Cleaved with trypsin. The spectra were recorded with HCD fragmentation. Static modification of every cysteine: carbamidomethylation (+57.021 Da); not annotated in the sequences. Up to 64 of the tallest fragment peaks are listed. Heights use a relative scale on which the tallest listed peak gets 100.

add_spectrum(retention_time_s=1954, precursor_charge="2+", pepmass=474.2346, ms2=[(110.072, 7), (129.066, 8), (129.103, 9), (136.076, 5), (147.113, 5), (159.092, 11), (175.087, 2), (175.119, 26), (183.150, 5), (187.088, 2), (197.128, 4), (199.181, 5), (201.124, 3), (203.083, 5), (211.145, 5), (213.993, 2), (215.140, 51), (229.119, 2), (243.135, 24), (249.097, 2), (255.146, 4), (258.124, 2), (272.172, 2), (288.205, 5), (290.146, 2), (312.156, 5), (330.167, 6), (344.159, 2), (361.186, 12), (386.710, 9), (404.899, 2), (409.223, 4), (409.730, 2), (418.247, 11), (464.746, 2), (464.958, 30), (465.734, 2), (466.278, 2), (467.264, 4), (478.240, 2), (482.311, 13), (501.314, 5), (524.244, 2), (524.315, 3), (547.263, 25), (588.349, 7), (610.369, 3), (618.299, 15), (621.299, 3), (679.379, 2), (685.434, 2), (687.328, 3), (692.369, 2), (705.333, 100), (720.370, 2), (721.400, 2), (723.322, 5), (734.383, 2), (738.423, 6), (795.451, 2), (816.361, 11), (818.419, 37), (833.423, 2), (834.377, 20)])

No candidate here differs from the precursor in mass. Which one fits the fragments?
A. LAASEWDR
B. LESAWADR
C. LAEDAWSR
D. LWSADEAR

It's B: LESAWADR. Matched b and y ions stand at 3 for A, 9 for B, 2 for C and 2 for D.

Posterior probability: 0.99
Ions assigned:
ion	m/z
Imm-W	159.092
y1	175.119
a2	215.140
b2	243.135
int. AW	258.124
y2	290.146
b3-18	312.156
b3	330.167
y3-17	344.159
y3	361.186
y4	547.263
y5	618.299
y6-18	687.328
y6	705.333
y7-18	816.361
y7	834.377